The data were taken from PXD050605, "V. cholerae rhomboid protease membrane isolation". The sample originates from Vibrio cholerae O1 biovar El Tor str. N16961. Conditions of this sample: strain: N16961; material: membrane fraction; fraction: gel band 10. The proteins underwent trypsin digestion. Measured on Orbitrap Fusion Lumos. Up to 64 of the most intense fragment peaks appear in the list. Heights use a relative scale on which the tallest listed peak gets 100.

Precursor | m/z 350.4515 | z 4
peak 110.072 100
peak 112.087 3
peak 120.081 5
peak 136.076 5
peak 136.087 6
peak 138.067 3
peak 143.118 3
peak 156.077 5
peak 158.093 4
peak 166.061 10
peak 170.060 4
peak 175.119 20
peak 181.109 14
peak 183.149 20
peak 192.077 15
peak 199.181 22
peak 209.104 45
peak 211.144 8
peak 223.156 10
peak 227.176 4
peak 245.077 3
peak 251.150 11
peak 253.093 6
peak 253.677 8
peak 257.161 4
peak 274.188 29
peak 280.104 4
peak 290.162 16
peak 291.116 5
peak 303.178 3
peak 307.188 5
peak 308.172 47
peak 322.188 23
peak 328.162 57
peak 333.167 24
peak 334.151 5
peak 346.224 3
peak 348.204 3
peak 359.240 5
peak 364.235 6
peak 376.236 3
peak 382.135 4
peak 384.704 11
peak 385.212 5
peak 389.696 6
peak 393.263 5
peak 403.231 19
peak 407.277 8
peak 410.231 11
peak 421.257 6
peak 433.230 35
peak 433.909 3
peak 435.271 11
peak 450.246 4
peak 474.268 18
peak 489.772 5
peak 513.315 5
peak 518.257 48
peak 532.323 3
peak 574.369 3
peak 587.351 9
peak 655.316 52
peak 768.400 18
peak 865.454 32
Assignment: VAHIIPLHDEVR
Confidence: very strong, 99%
Other contenders: none in contention
PTMs: none
Chemical formula: C63H103N19O17
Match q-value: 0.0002
From protein: NADH dehydrogenase subunit II-related protein (VC_0023, Q9KVW5)
Position in protein: 55-66
Protein's organism: Vibrio cholerae
Order not shown by the fragments: none
Labelled peaks: y1 = 175.119, y2 = 274.188, y3 = 403.231, y4 = 518.257, y5 = 655.316, y5^2+ = 328.162, y6 = 768.400, y6^2+ = 384.704, y7 = 865.454, y7^2+ = 433.230, y8^2+ = 489.772, y10^3+ = 410.231, y11^3+ = 433.909, b3 = 308.172, b4 = 421.257, y1-NH3 = 158.093, y2-NH3 = 257.161, b3-H2O = 290.162, a2 = 143.118, a4 = 393.263, int. AH-CO = 181.109, int. IP-CO = 183.149, int. II-CO = 199.181, int. AH = 209.104, int. IP = 211.144, int. HI-CO = 223.156, int. II = 227.176, int. DE = 245.077, int. HI = 251.150, int. HD = 253.093, int. AHI = 322.188, int. PLH = 348.204, int. HII = 364.235, int. HDE = 382.135, int. AHII = 435.271, imm(H) = 110.072, imm(R-NH3) = 112.087